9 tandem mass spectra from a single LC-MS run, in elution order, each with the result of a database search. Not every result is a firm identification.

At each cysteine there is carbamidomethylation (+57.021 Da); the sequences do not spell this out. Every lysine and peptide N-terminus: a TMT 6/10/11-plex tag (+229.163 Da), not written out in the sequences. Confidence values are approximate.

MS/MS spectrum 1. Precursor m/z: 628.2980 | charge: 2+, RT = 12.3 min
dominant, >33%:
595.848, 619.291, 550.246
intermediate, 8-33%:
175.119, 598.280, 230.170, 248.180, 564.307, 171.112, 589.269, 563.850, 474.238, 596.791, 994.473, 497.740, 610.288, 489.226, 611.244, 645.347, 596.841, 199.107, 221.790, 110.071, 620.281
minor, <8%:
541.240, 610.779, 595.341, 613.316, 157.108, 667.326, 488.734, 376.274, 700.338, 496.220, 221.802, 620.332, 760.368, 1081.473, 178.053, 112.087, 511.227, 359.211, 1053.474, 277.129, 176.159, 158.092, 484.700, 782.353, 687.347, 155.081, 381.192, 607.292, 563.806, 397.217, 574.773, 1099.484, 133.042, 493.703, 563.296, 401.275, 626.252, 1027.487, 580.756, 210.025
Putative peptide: EDDGYHLR + a sodium ion in place of a proton (+21.982 Da) (site open) (very likely, 90%)
Peak labels: 619.29 [precursor-H2O 2+], 175.12 [y1], 230.17 [tag ion], 474.24 [b2], 611.24 [b3], 645.35 [y5], 110.07 [immonium H], 541.24 [b7 2+], 157.11 [y1-H2O], 1081.47 [b7], 112.09 [immonium R-NH3], 359.21 [b1], 1053.47 [a7], 158.09 [y1-NH3], 484.70 [b6 2+], 782.35 [y6]

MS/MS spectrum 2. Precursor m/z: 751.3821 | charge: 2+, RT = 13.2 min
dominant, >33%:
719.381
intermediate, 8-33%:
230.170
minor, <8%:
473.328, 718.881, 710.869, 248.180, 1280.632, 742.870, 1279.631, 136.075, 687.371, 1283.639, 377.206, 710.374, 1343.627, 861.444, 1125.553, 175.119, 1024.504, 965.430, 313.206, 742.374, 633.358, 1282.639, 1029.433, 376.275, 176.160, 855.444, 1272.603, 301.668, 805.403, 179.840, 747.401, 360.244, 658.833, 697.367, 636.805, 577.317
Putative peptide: M[+15.9949]TYNNCPK (very likely, 90%)
Calculated mass: 1500.7471 Da | Intensity explained: 75% | Source protein: cytochrome-c3 hydrogenase (DQK91_07030, A0A6P1ZIM3) | Protein positions: 273-280 | Protein's organism: Oceanidesulfovibrio marinus | Specificity: one end was not made by the enzyme
Peak labels: 719.38 [precursor-CH4SO 2+], 230.17 [tag ion], 473.33 [y2], 742.87 [precursor-NH3 2+], 136.08 [immonium Y], 377.21 [b1], 861.44 [y5], 1125.55 [y7], 1024.50 [y6], 965.43 [b6-CH4SO], 742.37 [precursor-H2O 2+], 633.36 [y3], 1029.43 [b6], 376.28 [y1], 805.40 [b5-CH4SO], 747.40 [y4], 577.32 [b3-CH4SO]

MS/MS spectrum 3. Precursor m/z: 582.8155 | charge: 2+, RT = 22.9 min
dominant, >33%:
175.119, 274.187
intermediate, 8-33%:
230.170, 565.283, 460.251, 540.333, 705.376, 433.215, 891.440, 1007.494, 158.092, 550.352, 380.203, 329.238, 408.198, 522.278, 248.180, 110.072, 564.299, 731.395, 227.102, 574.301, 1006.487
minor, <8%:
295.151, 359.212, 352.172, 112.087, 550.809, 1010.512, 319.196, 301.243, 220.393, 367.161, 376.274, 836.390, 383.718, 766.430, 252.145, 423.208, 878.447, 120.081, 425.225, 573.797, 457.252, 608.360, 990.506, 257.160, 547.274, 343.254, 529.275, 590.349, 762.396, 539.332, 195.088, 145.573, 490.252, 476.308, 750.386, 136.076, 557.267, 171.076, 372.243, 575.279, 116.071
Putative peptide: VFNN[+0.9840]GEVR (near certain, 99%)
Calculated mass: 1163.6138 Da | Intensity explained: 49% | Source protein: 6-phosphofructokinase (DQK91_11620, A0A6P1ZFA1) | Protein positions: 45-52 | Protein's organism: Oceanidesulfovibrio marinus
Peak labels: 175.12 [y1], 274.19 [y2], 230.17 [tag ion], 460.25 [y4], 705.38 [b4], 891.44 [b6], 158.09 [y1-NH3], 329.24 [b1], 574.30 [precursor-NH3 2+], 112.09 [immonium R-NH3], 301.24 [a1], 836.39 [y7], 120.08 [immonium F], 990.51 [b7], 257.16 [y2-NH3], 590.35 [b3], 762.40 [b5], 476.31 [b2], 557.27 [y5-H2O], 575.28 [y5]

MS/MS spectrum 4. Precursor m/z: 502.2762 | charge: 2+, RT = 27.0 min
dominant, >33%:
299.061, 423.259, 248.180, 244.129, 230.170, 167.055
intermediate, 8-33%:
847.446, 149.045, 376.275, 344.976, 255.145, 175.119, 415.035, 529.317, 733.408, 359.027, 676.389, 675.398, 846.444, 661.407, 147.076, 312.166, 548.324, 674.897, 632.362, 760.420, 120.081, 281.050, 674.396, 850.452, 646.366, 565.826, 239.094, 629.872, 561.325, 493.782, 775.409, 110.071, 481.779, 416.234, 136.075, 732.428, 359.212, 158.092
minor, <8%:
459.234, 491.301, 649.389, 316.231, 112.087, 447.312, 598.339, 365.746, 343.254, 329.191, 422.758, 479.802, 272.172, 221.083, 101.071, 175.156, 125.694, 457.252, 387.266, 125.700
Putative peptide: LSMAQPQ (toss-up, 55%)
Peak labels: 244.13 [y2], 230.17 [tag ion], 147.08 [y1], 632.36 [b4], 760.42 [b5], 561.33 [b3], 732.43 [a5], 343.25 [b1], 101.07 [immonium Q]

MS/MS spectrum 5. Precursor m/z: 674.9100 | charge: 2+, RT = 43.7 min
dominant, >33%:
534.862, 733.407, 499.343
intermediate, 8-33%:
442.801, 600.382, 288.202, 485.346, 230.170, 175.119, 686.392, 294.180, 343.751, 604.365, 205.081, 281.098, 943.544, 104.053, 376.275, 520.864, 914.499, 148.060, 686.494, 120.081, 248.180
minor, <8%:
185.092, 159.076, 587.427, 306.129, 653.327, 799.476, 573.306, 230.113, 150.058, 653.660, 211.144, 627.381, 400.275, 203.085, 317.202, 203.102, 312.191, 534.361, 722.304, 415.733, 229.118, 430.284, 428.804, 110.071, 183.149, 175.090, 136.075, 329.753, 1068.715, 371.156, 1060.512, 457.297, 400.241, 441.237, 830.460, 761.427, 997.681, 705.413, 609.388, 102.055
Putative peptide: KVPTIAMM (near certain, 98%)
Calculated mass: 1347.8024 Da | Intensity explained: 41% | Source protein: L-seryl-tRNA(Sec) selenium transferase (selA, A0ABX6NFL0) | Protein positions: 351-358 | Protein's organism: Oceanidesulfovibrio marinus | Specificity: one end was not made by the enzyme
Peak labels: 534.86 [b6 2+], 499.34 [b5 2+], 442.80 [b4 2+], 600.38 [b7 2+], 230.17 [tag ion], 294.18 [int PTI-H2O], 281.10 [y2], 104.05 [immonium M], 686.49 [b2], 587.43 [b1], 150.06 [y1], 312.19 [int PTI], 1068.72 [b6], 997.68 [b5]

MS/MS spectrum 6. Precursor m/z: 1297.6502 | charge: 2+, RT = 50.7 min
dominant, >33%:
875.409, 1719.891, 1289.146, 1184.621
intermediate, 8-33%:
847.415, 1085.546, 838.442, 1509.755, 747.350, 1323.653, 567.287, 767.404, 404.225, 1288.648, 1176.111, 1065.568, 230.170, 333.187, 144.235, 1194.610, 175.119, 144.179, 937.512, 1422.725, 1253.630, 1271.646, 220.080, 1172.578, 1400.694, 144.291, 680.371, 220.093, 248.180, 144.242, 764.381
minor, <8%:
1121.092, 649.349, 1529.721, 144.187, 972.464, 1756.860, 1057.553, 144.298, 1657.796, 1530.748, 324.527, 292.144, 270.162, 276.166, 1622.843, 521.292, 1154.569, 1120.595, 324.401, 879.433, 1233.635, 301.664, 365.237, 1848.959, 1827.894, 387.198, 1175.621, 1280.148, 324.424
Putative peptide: QDQYQ[-17.0265]PLSVEEQVASLYAGTR (long shot, 30%) / Q[-17.0265]DQYQPLSVEEQVASLYAGTR (long shot, 20%) / QDQ[-17.0265]YQPLSVEEQVASLYAGTR (long shot, 20%)
Same sequence; the site is what is uncertain.
Peak labels for the leading candidate: 875.41 [b5], 1719.89 [y16], 1289.15 [precursor-NH3 2+], 847.42 [a5], 1085.55 [b7], 838.44 [y8], 1509.76 [y14], 747.35 [b4-NH3], 1323.65 [y12], 567.29 [y5], 767.40 [y7], 404.23 [y4], 1288.65 [precursor-H2O 2+], 1065.57 [y10], 230.17 [tag ion], 333.19 [y3], 1194.61 [y11], 175.12 [y1], 937.51 [y9], 1422.73 [y13], 1253.63 [b9-H2O], 1271.65 [b9], 1172.58 [b8], 1400.69 [b10], 680.37 [y6], 764.38 [b4], 1529.72 [b11], 972.46 [b6], 1756.86 [b13], 1057.55 [a7], 1657.80 [b12], 276.17 [y2], 1622.84 [y15], 1154.57 [b8-H2O], 1827.89 [b14], 387.20 [y4-NH3]

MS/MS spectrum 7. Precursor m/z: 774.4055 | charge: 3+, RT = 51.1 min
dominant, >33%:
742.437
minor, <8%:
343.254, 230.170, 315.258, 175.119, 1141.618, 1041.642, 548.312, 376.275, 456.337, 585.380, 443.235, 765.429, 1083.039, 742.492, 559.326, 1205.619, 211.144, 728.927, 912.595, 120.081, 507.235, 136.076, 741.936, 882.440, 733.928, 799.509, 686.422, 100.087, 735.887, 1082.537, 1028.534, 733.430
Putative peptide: LTDYEYPDAEIAEALK + a sodium ion in place of a proton (+21.982 Da) (site open) (toss-up, 40%) / LPGGHGQAGHIYGQNGPYLR (long shot, 10%)
Another sequence also explains some of the peaks.
Peak labels for the leading candidate: 343.25 [b1], 230.17 [tag ion], 315.26 [a1], 548.31 [y8 2+], 376.28 [y1], 559.33 [b3], 136.08 [immonium Y], 735.89 [y11 2+]

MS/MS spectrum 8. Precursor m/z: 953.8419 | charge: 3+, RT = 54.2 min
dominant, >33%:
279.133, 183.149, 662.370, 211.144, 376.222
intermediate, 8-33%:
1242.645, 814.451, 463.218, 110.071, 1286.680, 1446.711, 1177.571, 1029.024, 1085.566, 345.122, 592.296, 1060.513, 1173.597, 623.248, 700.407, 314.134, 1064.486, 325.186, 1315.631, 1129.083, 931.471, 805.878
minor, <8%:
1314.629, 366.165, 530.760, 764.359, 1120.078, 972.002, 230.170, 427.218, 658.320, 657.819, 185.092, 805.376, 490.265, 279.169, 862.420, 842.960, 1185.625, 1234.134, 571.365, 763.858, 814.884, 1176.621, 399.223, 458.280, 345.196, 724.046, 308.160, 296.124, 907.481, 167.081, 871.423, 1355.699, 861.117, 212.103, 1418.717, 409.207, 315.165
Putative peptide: DILENPETGEKEENISLNPIF (near certain, 99%)
Calculated mass: 2858.4955 Da | Intensity explained: 29% | Source protein: DNA-directed RNA polymerase subunit beta' (rpoC, A0A6P1ZI03) | Protein positions: 697-717 | Protein's organism: Oceanidesulfovibrio marinus | Specificity: one end was not made by the enzyme
Peak labels: 376.22 [y3], 1242.65 [b18 2+], 814.45 [b5], 1029.02 [b14 2+], 1085.57 [b15 2+], 700.41 [b4], 325.19 [int LNP], 1129.08 [b16 2+], 1120.08 [b16-H2O 2+], 972.00 [b13 2+], 230.17 [tag ion], 490.27 [y4], 279.17 [y2], 842.96 [b11 2+], 1185.63 [b17 2+], 1234.13 [b18-NH3 2+], 571.37 [b3], 1176.62 [b17-H2O 2+], 458.28 [b2], 345.20 [b1], 907.48 [b12 2+], 315.17 [int NIS]

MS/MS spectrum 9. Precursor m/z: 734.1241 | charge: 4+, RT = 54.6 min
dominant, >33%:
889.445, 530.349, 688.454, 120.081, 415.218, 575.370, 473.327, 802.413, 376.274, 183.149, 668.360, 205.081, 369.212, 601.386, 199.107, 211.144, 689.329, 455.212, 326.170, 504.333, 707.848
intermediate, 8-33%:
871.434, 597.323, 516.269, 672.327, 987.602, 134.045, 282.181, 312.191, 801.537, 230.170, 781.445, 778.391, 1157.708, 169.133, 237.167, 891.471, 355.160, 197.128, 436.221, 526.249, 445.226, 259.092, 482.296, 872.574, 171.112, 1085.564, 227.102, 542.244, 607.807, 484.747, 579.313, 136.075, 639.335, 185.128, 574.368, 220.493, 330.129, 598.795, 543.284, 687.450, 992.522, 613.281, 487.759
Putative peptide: AFDASGLTGM[+15.9949]FMEPEQGGFLAGPK as its M+1 isotope (very likely, 85%)
Calculated mass: 2931.4552 Da | Intensity explained: 21%
Peak labels: 530.35 [y3], 120.08 [immonium F], 473.33 [y2], 376.27 [y1], 601.39 [y4], 230.17 [tag ion], 778.39 [b6], 237.17 [y2 2+], 891.47 [b7], 992.52 [b8]

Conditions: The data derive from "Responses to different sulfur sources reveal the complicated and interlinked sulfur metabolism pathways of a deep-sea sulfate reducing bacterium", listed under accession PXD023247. Source species: Oceanidesulfovibrio marinus. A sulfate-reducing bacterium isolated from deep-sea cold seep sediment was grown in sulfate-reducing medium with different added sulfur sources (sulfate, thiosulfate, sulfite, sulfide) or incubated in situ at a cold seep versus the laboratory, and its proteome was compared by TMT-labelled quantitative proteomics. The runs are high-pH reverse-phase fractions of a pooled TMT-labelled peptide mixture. Conditions of this sample: run type: fraction series; strain: CS1; material: cells. Proteins were proteolysed with trypsin. Fragmentation by HCD; spectra measured on Q Exactive Plus.